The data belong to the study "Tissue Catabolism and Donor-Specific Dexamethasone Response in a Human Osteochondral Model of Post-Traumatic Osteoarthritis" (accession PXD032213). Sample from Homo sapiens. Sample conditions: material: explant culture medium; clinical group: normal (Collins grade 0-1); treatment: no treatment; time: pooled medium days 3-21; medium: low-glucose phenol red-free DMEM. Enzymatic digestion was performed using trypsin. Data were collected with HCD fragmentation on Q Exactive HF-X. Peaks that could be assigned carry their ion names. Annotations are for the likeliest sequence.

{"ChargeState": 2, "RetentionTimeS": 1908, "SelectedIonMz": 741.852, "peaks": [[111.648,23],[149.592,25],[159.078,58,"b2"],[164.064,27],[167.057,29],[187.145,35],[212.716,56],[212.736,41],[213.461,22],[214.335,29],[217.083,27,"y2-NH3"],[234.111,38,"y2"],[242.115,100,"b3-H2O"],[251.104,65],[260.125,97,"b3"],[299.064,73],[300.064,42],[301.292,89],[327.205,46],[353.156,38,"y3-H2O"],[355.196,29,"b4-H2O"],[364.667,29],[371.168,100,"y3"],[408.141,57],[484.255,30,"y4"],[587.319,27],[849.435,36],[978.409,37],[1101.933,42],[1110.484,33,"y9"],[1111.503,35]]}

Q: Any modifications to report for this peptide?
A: No, none to report.

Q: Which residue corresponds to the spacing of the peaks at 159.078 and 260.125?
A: The spacing of 101.047 matches threonine (T), whose residue mass is 101.048.

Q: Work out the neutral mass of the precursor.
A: 1481.689 Da, where the mass equals 2 times (m/z − 1.00728).

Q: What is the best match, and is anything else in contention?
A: TGTINDFSYLHTN
Confidence: 0.99

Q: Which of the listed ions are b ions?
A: b2 and b3.